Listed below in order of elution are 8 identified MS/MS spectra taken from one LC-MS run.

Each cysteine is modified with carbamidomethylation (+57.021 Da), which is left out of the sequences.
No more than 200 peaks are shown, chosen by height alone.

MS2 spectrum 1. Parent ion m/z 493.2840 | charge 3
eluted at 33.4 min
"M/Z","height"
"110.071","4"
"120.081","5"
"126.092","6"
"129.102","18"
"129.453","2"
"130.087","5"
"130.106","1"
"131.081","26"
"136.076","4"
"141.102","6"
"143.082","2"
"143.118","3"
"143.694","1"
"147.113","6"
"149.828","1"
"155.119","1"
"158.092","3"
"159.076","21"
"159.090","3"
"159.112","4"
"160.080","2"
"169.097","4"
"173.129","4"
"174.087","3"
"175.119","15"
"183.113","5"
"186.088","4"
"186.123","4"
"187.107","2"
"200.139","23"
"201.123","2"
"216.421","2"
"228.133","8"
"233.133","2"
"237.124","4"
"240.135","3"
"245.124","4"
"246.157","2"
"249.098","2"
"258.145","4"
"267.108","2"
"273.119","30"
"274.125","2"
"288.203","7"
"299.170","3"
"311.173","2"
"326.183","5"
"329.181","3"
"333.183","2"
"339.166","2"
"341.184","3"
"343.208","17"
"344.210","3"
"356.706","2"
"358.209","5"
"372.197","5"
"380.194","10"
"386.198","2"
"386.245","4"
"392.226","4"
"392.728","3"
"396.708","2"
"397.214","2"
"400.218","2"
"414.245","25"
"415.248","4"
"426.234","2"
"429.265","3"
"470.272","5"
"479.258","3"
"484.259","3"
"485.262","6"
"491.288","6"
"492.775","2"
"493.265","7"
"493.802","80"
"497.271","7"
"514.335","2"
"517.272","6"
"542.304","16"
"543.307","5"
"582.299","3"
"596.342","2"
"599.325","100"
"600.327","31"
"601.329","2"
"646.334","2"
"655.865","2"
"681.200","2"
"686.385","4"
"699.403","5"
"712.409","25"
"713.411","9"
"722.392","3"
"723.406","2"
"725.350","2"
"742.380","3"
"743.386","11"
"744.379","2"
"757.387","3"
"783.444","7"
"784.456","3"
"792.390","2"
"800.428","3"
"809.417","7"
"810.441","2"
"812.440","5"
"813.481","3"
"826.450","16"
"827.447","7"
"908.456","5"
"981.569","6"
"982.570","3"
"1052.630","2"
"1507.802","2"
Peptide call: NLTPAPLTSTPPLR - highly likely
Protein's organism: Homo sapiens; Precursor neutral mass: 1476.830 Da
Ions assigned:
m/z 175.12: y1+ +R
m/z 288.20: y2+ +L
m/z 981.57: y9+
m/z 491.29: y9++
m/z 228.13: b2+ +NL
m/z 329.18: b3+ +T
m/z 426.23: b4+ +P
m/z 497.27: b5+ +A
m/z 158.09: y1-NH3+
m/z 311.17: b3-H2O+
m/z 479.26: b5-H2O+
m/z 200.14: a2+
m/z 982.57: y9+ iso1

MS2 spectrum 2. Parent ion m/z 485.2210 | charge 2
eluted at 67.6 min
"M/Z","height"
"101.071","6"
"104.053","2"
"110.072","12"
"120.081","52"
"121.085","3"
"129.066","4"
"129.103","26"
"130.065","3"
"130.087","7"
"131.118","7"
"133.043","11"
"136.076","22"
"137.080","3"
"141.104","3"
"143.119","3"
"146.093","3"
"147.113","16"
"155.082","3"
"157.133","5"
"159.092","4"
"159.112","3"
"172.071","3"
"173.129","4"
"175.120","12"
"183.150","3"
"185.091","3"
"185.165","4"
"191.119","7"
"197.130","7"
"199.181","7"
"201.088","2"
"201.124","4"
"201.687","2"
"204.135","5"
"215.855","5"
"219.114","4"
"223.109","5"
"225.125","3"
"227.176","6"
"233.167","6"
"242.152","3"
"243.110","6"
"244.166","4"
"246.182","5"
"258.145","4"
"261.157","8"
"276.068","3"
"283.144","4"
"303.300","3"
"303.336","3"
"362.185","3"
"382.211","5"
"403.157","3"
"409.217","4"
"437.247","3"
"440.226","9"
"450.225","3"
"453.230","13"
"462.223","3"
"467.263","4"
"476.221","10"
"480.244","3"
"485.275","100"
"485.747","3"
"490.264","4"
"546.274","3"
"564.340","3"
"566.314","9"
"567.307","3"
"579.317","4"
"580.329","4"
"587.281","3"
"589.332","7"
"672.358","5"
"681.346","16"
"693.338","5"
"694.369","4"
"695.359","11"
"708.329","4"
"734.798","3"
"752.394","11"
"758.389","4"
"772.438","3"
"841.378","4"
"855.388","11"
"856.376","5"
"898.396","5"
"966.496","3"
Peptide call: AGCDIFMR - highly likely; else AGCDLFMR - less likely
Precursor neutral mass: 968.427 Da
Ions assigned (best match):
m/z 175.12: y1+ +R
m/z 453.23: y3+ +FM
m/z 566.31: y4+ +I
m/z 681.35: y5+ +D
m/z 841.38: y6+ +C
m/z 898.40: y7+ +G
m/z 129.07: b2+ +AG
m/z 101.07: a2+
m/z 476.22: parent-H2O++
m/z 104.05: immonium M
m/z 120.08: immonium F
m/z 133.04: immonium C(cam)
m/z 121.09: immonium F iso1

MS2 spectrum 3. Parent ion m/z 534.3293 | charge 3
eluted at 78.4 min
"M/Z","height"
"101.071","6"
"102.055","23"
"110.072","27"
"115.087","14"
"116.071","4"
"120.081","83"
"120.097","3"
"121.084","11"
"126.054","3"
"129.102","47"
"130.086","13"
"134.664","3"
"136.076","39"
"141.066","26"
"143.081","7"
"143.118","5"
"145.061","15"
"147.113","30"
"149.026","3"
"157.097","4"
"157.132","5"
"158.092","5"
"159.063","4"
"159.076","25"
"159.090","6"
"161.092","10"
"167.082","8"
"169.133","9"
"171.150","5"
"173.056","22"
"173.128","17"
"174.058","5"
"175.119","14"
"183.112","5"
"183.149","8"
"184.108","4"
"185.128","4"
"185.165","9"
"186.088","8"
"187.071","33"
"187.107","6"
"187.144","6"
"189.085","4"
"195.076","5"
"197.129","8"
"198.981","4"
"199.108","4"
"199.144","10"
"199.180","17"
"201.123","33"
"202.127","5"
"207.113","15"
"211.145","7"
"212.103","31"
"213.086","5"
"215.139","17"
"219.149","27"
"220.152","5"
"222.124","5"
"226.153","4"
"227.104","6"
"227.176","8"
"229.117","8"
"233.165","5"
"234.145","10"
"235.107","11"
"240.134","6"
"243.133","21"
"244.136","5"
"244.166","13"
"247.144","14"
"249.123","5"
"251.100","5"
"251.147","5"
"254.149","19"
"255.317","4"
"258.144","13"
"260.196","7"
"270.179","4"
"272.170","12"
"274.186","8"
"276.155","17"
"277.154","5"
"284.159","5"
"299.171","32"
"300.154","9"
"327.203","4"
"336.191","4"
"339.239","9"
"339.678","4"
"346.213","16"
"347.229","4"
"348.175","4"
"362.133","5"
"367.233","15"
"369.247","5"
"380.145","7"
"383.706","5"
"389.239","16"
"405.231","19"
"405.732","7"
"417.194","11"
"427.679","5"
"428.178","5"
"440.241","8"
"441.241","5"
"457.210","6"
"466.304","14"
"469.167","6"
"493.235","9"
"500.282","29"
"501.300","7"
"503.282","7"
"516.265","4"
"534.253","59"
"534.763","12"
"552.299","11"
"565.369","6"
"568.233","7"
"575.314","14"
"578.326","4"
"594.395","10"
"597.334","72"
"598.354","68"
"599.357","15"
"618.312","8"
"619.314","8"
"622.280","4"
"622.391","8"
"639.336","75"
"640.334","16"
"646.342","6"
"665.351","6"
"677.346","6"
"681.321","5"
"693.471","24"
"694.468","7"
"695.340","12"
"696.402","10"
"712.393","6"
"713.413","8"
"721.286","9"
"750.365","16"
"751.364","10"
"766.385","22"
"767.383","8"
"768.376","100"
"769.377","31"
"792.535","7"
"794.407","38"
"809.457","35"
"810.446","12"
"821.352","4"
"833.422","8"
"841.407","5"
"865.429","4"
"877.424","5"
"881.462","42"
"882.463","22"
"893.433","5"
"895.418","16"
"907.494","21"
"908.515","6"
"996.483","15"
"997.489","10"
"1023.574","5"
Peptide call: VKPVGIVVPNPGPLSK - highly likely
Precursor neutral mass: 1599.966 Da
Ions assigned:
m/z 147.11: y1+ +K
m/z 234.15: y2+ +S
m/z 347.23: y3+ +L
m/z 501.30: y5+ +GP
m/z 598.35: y6+ +P
m/z 712.39: y7+ +N
m/z 809.46: y8+ +P
m/z 405.23: y8++
m/z 908.52: y9+ +V
m/z 594.40: b6+
m/z 693.47: b7+ +V
m/z 792.54: b8+ +V
m/z 129.10: y1-H2O+
m/z 130.09: y1-NH3+
m/z 211.15: b2-NH3+
m/z 405.73: y8++ iso1
m/z 599.36: y6+ iso1

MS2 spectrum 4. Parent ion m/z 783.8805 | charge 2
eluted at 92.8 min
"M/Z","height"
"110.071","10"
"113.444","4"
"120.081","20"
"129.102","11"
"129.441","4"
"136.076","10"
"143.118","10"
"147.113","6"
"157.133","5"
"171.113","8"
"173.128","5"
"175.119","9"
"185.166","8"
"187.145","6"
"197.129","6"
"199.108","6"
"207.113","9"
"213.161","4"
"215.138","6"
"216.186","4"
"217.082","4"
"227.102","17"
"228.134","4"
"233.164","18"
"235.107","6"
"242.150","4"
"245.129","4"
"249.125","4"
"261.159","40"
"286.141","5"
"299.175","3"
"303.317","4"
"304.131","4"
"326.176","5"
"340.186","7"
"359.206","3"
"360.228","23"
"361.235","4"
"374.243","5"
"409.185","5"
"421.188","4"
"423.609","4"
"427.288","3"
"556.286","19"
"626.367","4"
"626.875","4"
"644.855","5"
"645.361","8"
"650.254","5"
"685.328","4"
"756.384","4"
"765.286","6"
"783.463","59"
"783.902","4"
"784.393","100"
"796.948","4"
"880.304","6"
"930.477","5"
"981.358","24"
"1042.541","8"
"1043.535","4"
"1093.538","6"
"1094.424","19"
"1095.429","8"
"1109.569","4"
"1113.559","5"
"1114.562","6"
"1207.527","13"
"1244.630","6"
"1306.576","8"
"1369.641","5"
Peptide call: IFVILTDDNDNCK - almost certain
Precursor neutral mass: 1565.746 Da
Ions assigned:
m/z 147.11: y1+ +K
m/z 421.19: y3+ +NC
m/z 650.25: y5+ +ND
m/z 765.29: y6+ +D
m/z 880.30: y7+ +D
m/z 981.36: y8+ +T
m/z 1094.42: y9+ +L
m/z 1207.53: y10+ +I
m/z 1306.58: y11+ +V
m/z 261.16: b2+ +IF
m/z 360.23: b3+ +V
m/z 129.10: y1-H2O+
m/z 233.16: a2+
m/z 427.29: VILT internal
m/z 120.08: immonium F
m/z 361.24: b3+ iso1
m/z 1095.43: y9+ iso1

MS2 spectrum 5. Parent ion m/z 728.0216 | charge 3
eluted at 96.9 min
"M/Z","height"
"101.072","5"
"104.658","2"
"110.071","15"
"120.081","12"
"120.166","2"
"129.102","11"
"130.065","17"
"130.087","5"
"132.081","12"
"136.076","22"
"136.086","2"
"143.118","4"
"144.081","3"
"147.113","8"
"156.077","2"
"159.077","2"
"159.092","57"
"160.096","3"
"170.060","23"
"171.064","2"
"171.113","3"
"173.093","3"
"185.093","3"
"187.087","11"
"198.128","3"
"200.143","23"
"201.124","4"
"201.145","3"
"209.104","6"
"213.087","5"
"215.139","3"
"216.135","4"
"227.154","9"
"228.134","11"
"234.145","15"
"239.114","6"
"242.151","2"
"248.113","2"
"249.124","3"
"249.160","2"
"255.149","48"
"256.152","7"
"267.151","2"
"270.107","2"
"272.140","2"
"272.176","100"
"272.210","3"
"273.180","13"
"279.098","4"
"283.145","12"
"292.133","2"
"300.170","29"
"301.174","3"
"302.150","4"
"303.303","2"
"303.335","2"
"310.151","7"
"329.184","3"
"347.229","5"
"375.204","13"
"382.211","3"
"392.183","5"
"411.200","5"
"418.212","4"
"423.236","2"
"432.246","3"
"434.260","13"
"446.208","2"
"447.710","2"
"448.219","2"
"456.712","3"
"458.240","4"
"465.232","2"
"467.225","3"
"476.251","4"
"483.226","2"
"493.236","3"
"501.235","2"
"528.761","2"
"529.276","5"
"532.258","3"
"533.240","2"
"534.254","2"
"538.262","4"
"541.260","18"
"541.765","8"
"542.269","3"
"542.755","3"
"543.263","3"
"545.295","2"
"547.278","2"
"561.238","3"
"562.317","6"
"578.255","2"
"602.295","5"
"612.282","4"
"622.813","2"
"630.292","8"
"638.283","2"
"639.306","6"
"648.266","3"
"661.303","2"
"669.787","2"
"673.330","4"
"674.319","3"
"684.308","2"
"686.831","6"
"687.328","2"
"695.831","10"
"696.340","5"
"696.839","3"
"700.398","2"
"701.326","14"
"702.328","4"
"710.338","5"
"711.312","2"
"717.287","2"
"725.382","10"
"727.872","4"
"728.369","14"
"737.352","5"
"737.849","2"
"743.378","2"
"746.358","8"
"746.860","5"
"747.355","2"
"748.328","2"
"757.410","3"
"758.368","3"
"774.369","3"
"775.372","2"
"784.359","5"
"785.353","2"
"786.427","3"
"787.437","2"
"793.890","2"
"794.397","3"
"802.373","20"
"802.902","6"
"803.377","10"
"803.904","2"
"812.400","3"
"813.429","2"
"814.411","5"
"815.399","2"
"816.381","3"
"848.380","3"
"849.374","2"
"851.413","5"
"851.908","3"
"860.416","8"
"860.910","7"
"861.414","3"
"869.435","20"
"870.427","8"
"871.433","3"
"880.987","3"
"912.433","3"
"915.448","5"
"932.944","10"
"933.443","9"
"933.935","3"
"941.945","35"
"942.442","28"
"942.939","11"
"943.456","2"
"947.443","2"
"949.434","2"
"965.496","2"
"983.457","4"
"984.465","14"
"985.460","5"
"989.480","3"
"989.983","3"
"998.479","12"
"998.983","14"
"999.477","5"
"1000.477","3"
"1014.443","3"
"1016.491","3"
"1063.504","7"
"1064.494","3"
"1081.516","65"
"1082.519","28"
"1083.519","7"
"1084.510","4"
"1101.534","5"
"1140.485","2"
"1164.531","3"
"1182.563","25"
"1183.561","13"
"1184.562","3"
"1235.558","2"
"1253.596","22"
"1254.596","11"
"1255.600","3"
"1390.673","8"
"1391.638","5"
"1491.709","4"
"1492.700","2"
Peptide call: WLYDITHATPDGSYQSLSK - almost certain
Precursor neutral mass: 2181.043 Da
Ions assigned:
m/z 147.11: y1+ +K
m/z 234.15: y2+ +S
m/z 347.23: y3+ +L
m/z 434.26: y4+ +S
m/z 562.32: y5+ +Q
m/z 725.38: y6+ +Y
m/z 869.44: y8+ +GS
m/z 984.47: y9+ +D
m/z 1081.52: y10+ +P
m/z 541.26: y10++
m/z 1182.56: y11+ +T
m/z 1253.60: y12+ +A
m/z 695.83: y13++ +H
m/z 1491.71: y14+ +T
m/z 746.36: y14++
m/z 802.90: y15++ +I
m/z 860.42: y16++ +D
m/z 941.95: y17++ +Y
m/z 998.48: y18++ +L
m/z 300.17: b2+ +WL
m/z 578.26: b4+ +YD
m/z 465.23: b7++ +ITH
m/z 1101.53: b9+ +AT
m/z 129.10: y1-H2O+
m/z 130.09: y1-NH3+
m/z 216.14: y2-H2O+
m/z 545.30: y5-NH3+
m/z 794.40: y7-H2O+
m/z 1063.50: y10-H2O+
m/z 1064.49: y10-NH3+
m/z 532.26: y10-H2O++
m/z 686.83: y13-H2O++
m/z 737.35: y14-H2O++
m/z 793.89: y15-H2O++
m/z 932.94: y17-H2O++
m/z 989.48: y18-H2O++
m/z 673.33: b5-H2O+
m/z 272.18: a2+
m/z 173.09: AT internal
m/z 185.09: PD-CO internal
m/z 201.12: SL internal
m/z 209.10: HA internal
m/z 213.09: PD internal
m/z 215.14: IT internal
m/z 239.11: TH internal
m/z 270.11: PDG internal
m/z 279.10: YD internal
m/z 310.15: THA internal
m/z 329.18: QSL internal
m/z 392.18: LYD internal
m/z 411.20: THAT internal
m/z 423.24: ITHA internal
m/z 467.23: DITH internal
m/z 648.27: PDGSYQ internal
m/z 101.07: immonium Q
m/z 110.07: immonium H
m/z 136.08: immonium Y
m/z 159.09: immonium W
m/z 160.10: immonium W iso1
m/z 273.18: a2+ iso1
m/z 301.17: b2+ iso1
m/z 541.77: y10++ iso1
m/z 542.27: y10++ iso2
m/z 687.33: y13-H2O++ iso1
m/z 737.85: y14-H2O++ iso1
m/z 746.86: y14++ iso1
m/z 747.36: y14++ iso2
m/z 933.44: y17-H2O++ iso1
m/z 942.44: y17++ iso1
m/z 942.94: y17++ iso2
m/z 985.46: y9+ iso1
m/z 989.98: y18-H2O++ iso1
m/z 998.98: y18++ iso1
m/z 999.48: y18++ iso2
m/z 1082.52: y10+ iso1
m/z 1083.52: y10+ iso2
m/z 1183.56: y11+ iso1
m/z 1184.56: y11+ iso2
m/z 1254.60: y12+ iso1
m/z 1255.60: y12+ iso2
m/z 1492.70: y14+ iso1

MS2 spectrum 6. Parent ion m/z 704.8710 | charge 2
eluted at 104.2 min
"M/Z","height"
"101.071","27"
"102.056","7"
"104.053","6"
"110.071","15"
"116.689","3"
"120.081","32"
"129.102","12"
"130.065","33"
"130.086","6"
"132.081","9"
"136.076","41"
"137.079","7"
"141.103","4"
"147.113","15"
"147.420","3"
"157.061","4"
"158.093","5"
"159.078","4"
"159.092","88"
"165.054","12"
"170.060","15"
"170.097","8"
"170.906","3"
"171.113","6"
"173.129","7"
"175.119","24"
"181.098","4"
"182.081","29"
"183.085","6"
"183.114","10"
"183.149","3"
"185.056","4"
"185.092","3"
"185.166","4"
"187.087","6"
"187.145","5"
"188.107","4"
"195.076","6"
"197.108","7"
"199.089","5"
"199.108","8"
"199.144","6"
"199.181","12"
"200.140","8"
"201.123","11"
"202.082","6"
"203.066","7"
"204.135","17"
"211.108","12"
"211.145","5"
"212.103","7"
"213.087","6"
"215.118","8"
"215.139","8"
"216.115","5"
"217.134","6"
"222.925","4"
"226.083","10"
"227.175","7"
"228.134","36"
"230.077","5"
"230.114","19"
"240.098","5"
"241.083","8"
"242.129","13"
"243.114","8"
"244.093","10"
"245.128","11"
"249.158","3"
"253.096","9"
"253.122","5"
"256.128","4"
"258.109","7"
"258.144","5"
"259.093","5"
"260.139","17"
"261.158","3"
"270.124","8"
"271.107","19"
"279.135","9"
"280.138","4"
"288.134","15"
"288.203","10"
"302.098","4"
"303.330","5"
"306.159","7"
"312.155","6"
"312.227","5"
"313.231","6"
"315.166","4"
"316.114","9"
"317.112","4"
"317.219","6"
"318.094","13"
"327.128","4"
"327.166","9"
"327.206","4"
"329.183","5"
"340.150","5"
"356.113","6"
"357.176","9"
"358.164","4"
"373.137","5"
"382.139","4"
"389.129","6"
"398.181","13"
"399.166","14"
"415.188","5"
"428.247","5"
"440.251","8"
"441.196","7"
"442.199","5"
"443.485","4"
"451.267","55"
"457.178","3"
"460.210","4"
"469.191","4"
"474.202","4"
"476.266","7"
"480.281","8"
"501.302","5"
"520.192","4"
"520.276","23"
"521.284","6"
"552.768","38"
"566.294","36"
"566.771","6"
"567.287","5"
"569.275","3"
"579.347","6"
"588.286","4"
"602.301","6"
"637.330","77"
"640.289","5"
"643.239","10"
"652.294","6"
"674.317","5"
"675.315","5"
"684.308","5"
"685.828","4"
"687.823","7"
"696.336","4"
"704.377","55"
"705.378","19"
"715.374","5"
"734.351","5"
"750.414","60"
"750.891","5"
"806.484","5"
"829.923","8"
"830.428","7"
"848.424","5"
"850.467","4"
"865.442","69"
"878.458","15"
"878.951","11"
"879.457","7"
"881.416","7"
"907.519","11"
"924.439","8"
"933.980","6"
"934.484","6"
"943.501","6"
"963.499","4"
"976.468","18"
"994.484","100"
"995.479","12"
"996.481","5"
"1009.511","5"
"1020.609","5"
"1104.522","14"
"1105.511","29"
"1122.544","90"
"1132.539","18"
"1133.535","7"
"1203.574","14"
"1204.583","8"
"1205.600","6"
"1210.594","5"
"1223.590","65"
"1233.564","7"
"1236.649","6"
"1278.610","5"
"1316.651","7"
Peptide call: SDDALTNLVYIGK - highly likely
Precursor neutral mass: 1407.727 Da
Ions assigned:
m/z 147.11: y1+ +K
m/z 204.14: y2+ +G
m/z 317.22: y3+ +I
m/z 480.28: y4+ +Y
m/z 579.35: y5+ +V
m/z 806.48: y7+ +NL
m/z 907.52: y8+ +T
m/z 1020.61: y9+ +L
m/z 203.07: b2+ +SD
m/z 318.09: b3+ +D
m/z 389.13: b4+ +A
m/z 129.10: y1-H2O+
m/z 130.09: y1-NH3+
m/z 185.06: b2-H2O+
m/z 136.08: immonium Y
m/z 137.08: immonium Y iso1
Another precursor seems to contribute: WTQEDLADYLR, 2+, precursor 705.34. Ions: y1+ 175.12, b2+ 288.13, y2+ 288.20, y3+ 451.27, y4+ 566.29, y5+ 637.33, y6+ 750.41, y7+ 865.44, y8+ 994.48, y9+ 1122.54, y10+ 1223.59

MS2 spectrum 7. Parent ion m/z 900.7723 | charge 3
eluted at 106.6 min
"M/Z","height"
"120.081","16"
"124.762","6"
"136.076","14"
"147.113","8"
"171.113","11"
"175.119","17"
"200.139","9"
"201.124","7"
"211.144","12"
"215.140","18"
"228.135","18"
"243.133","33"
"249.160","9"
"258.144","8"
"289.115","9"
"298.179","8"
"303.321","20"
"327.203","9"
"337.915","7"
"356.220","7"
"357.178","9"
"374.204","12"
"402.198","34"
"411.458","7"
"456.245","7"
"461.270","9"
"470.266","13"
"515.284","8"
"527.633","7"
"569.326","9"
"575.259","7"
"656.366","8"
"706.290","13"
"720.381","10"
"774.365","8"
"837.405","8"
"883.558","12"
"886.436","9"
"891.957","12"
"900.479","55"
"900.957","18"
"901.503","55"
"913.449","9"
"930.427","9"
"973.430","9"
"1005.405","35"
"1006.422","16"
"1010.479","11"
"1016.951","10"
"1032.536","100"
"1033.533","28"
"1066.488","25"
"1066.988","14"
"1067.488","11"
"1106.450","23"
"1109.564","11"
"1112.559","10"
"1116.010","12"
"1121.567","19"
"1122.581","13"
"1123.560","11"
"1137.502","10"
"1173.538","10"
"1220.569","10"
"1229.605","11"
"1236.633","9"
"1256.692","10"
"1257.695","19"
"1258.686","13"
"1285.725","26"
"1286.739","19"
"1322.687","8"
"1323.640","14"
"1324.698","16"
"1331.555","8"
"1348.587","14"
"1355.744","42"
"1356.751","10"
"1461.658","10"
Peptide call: LELNVVSSPYHLEITPSDMGNNDR - almost certain
Precursor neutral mass: 2699.295 Da
Ions assigned:
m/z 175.12: y1+ +R
m/z 575.26: y5+
m/z 706.29: y6+ +M
m/z 1005.41: y9+ +PSD
m/z 1106.45: y10+ +T
m/z 1348.59: y12+ +EI
m/z 1461.66: y13+ +L
m/z 973.43: y17++
m/z 1016.95: y18++ +S
m/z 1066.49: y19++ +V
m/z 1116.01: y20++ +V
m/z 1229.61: y22++ +LN
m/z 243.13: b2+ +LE
m/z 356.22: b3+ +L
m/z 470.27: b4+ +N
m/z 569.33: b5+ +V
m/z 1331.56: y12-NH3+
m/z 1220.57: y22-H2O++
m/z 215.14: a2+
m/z 327.20: LNV internal
m/z 357.18: ELN internal
m/z 456.25: ELNV internal
m/z 136.08: immonium Y
m/z 1066.99: y19++ iso1
m/z 1067.49: y19++ iso2

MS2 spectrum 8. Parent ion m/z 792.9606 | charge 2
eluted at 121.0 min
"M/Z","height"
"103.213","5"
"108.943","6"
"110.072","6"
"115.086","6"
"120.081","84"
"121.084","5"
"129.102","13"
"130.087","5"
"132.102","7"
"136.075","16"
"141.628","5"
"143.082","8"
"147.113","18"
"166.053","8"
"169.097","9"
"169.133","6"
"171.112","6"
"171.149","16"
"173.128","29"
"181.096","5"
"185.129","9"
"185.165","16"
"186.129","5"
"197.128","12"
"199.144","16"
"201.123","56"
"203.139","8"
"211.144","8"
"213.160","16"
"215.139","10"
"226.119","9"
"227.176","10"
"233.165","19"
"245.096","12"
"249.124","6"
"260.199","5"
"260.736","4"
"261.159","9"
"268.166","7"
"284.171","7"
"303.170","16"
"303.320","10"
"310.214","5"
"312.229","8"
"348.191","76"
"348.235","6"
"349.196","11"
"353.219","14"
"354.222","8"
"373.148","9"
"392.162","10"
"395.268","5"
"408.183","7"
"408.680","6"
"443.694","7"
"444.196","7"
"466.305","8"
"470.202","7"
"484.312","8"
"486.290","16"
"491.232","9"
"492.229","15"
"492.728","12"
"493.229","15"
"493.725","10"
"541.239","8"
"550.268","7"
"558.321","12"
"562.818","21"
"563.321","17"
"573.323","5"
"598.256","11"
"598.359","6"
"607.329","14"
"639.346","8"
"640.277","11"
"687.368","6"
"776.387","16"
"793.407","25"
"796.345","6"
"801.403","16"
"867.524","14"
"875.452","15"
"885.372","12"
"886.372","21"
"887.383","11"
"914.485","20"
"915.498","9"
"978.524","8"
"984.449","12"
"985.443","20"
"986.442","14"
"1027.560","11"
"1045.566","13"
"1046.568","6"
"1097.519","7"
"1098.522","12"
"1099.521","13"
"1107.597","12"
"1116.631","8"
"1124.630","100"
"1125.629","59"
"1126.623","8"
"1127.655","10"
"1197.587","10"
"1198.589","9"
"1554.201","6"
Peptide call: SIFLPLLNNSPEIK - highly likely
Precursor neutral mass: 1583.907 Da
Ions assigned:
m/z 147.11: y1+ +K
m/z 260.20: y2+ +I
m/z 486.29: y4+ +PE
m/z 573.32: y5+ +S
m/z 687.37: y6+ +N
m/z 801.40: y7+ +N
m/z 914.49: y8+ +L
m/z 1027.56: y9+ +L
m/z 1124.63: y10+ +P
m/z 562.82: y10++
m/z 201.12: b2+ +SI
m/z 348.19: b3+ +F
m/z 558.32: b5+ +LP
m/z 129.10: y1-H2O+
m/z 130.09: y1-NH3+
m/z 1107.60: y10-NH3+
m/z 173.13: a2+
m/z 211.14: LP internal
m/z 227.18: LL internal
m/z 233.17: IF-CO internal
m/z 261.16: IF internal
m/z 639.35: PLLNNS internal
m/z 120.08: immonium F
m/z 121.08: immonium F iso1
m/z 349.20: b3+ iso1
m/z 563.32: y10++ iso1
m/z 1125.63: y10+ iso1
m/z 1126.62: y10+ iso2

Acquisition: Digestion: trypsin. Dissociation method: HCD.